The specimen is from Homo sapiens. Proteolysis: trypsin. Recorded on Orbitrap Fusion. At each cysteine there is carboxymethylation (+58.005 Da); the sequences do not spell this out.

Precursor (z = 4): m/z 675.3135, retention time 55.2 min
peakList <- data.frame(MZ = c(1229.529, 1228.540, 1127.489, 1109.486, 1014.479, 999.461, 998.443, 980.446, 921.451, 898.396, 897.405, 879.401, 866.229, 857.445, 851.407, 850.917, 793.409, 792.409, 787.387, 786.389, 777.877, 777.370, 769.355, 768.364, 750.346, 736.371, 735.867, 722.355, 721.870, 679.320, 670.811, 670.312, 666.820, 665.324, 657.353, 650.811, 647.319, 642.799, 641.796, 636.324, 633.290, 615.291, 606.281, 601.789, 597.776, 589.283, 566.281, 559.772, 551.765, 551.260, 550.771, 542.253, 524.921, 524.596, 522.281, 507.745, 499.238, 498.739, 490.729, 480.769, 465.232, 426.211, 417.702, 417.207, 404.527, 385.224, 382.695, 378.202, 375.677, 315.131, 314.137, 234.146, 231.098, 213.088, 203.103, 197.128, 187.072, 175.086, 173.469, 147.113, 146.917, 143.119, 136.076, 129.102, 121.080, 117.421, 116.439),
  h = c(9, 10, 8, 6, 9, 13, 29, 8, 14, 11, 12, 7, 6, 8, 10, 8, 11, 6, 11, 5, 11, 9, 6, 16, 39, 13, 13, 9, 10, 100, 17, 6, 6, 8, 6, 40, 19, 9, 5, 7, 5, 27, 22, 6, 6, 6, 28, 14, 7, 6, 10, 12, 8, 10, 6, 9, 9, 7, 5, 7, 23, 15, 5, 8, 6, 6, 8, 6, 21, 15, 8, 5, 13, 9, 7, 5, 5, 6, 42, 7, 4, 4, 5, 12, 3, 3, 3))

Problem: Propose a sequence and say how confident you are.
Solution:
  RVEHNQSYSQAGITETEW(ox)TSGSSK [90%]

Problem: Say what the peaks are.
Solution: 679.320 b12²⁺, 650.811 b11²⁺, 750.346 y7-H2O, 998.443 y9, 566.281 y6, 615.291 b10²⁺, 465.232 y5, 606.281 b10-H2O²⁺, 375.677 y7-H2O²⁺, 670.811 prec-H2O⁴⁺, 768.364 y7, 426.211 b7²⁺, 231.098 int TE, 736.371 b13²⁺ M+1, 735.867 b13²⁺, 542.253 b9-H2O²⁺, 897.405 y8, 129.102 y1-H2O, 777.877 b14-NH3²⁺, 1228.540 y11, 851.407 b7, 524.596 b14³⁺, 1014.479 b8, 213.088 int TE-H2O, 499.238 b8-NH3²⁺, 507.745 b8²⁺, 777.370 b14-H2O²⁺, 980.446 y9-H2O, 417.207 b7-H2O²⁺, 1127.489 y10, 850.917 b15²⁺, 382.695 b6²⁺, 498.739 b8-H2O²⁺, 551.765 b9²⁺ M+1, 203.103 int TE-CO, 636.324 b5, 147.113 y1, 879.401 y8-H2O, 522.281 b4, 551.260 b9²⁺, 385.224 b3, 378.202 y4, 670.312 b12-H2O²⁺, 1109.486 y10-H2O, 786.389 b14²⁺, 641.796 b11-H2O²⁺, 234.146 y2, 136.076 Y immonium, 490.729 y9-H2O²⁺, 417.702 b7-NH3²⁺

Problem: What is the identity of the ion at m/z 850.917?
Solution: That peak, m/z 850.917, is b15²⁺: the first 15 residues (RVEHNQSYSQAGITE), charge 2+.

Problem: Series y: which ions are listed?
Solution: y1, y2, y4, y5, y6, y7, y8, y9, y10 and y11.

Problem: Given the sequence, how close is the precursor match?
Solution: The error is -0.7 ppm, given a calculated m/z of 675.3139.